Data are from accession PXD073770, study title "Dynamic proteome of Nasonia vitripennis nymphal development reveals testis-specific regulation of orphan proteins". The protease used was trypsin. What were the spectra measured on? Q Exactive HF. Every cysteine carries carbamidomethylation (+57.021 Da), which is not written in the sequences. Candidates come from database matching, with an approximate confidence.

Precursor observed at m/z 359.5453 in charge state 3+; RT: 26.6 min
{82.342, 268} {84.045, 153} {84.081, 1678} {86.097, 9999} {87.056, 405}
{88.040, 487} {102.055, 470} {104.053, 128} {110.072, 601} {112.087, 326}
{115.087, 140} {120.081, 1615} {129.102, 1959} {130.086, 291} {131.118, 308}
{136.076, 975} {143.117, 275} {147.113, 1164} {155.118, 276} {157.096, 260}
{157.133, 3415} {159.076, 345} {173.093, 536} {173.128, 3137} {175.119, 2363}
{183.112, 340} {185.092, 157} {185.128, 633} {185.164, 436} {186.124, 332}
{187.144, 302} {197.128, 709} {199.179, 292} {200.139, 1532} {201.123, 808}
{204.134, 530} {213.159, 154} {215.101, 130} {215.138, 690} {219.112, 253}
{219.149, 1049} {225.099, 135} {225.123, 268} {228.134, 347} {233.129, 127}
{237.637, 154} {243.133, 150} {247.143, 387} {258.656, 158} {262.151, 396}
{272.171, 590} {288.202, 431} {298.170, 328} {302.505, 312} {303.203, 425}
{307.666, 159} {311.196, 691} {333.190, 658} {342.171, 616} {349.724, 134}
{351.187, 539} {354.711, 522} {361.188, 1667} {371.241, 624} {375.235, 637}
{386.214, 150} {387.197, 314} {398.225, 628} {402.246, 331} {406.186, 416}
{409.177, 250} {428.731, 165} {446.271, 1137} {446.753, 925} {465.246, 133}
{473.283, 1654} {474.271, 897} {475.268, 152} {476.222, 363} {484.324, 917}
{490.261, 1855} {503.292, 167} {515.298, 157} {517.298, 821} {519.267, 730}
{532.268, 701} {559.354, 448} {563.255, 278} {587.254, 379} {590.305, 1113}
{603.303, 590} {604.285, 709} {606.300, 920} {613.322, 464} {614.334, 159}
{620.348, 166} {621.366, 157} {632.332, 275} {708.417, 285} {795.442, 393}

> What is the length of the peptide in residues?
The peptide has 10 residues.

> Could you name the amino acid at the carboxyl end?
Arginine (R).

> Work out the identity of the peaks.
175.119: y1+, 272.171: y2+, 371.241: y3+, 186.124: y3++, 484.324: y4+, 311.196: y5++, 708.417: y6+, 354.711: y6++, 795.442: y7+, 398.225: y7++, 446.753: y8++, 298.170: y8+++, 503.292: y9++, 185.128: b2+, 157.133: a2+, 86.097: immonium L/I, 110.072: immonium H, 112.087: immonium R-NH3

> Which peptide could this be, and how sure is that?
AIPSSHIVPR (prob. 99%)
Likely co-fragmented peptide: VFAGVAR (2+, m/z 360.21): 247.143: b2+, 402.246: y4+, 473.283: y5+, 474.271: b5+, 620.348: y6+